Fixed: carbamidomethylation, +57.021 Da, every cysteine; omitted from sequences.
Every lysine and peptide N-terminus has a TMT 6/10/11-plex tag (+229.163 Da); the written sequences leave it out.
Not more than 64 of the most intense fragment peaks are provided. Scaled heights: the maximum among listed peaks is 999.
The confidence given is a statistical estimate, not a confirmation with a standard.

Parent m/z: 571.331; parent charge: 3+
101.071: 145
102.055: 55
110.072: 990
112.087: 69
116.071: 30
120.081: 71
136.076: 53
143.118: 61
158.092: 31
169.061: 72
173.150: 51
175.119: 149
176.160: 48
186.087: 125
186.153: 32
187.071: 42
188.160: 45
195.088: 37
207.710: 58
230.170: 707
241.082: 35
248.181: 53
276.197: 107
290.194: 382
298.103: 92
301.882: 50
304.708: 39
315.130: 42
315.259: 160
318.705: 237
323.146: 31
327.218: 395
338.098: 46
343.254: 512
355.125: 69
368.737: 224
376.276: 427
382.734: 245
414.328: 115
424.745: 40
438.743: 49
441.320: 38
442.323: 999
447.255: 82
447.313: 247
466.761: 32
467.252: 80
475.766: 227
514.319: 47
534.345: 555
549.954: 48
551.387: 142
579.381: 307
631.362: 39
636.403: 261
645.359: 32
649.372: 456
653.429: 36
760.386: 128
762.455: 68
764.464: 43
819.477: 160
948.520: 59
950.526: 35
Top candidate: LVHGQEGLDSAK [firm]
Calculated monoisotopic mass: 1710.9670 Da; Share of listed intensity explained: 79%; Precursor neutral mass: 1710.971 Da; Stretches of unproven order: none
Peak identities: b2+ = 442.323; immonium H = 110.072; intact tag = 230.170; y3+ = 534.345; b1+ = 343.254; y4+ = 649.372; y1+ = 376.276; b3++ = 290.194; b3+ = 579.381; b4+ = 636.403; y2+ = 447.313; b5++ = 382.734; b4++ = 318.705; b7++ = 475.766; a1+ = 315.259; y6+ = 819.477; immonium Q = 101.071; a3+ = 551.387; int(GQ) = 186.087; a2+ = 414.328; b6++ = 447.255; b7-NH3++ = 467.252; int(EG-H2O) = 169.061; y5+ = 762.455; y7+ = 948.520; immonium E = 102.055; b6-NH3++ = 438.743; b5+ = 764.464; int(EG) = 187.071; int(GQE) = 315.130; y4-H2O+ = 631.362; int(HG) = 195.088; b7+ = 950.526; b7-H2O++ = 466.761; int(GQ-CO) = 158.092; int(HGQ) = 323.146

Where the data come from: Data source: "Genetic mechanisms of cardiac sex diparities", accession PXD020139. Species: Mus musculus. The sample: material: heart; mixed conditions: sexes and strains or genotypes in one TMT set; fraction: 3. For digestion, trypsin was used. The mass spectrometer used was Q Exactive HF, with HCD as the fragmentation method.